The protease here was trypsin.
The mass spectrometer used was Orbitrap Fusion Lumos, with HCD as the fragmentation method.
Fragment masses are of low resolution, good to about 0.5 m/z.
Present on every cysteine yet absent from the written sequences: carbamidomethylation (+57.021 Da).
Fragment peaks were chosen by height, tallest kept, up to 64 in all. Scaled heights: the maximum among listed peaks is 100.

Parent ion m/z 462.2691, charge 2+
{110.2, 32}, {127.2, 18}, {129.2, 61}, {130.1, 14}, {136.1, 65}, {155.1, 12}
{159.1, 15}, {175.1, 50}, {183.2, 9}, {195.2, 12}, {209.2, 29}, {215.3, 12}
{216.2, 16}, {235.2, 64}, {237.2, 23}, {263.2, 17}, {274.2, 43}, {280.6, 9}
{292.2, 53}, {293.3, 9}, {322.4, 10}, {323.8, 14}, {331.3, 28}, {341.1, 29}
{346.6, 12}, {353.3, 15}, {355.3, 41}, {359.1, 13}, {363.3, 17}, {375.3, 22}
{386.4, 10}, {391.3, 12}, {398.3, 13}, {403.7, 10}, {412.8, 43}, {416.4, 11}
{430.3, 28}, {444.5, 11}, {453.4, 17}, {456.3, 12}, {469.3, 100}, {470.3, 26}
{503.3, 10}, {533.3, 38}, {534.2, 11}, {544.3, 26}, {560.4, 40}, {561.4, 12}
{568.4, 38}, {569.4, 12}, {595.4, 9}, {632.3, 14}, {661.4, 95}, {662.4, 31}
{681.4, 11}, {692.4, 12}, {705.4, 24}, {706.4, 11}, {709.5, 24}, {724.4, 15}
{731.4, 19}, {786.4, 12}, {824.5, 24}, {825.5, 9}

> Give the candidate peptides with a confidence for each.
VYTGKVTR (almost certain, 99%)

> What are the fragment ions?
136.1: imm. Y
175.1: y1
235.2: a2
263.2: b2
331.3: y6++
375.3: y3
412.8: y7++
453.4: prec-H2O++
503.3: y4
560.4: y5
561.4: y5 13C
661.4: y6
662.4: y6 13C
731.4: b7-H2O
824.5: y7
825.5: y7 13C

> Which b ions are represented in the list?
b2.

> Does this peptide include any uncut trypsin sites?
The enzyme failed to cut after K5, giving a count of 1.

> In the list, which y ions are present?
y1, y3, y4, y5, y6 and y7.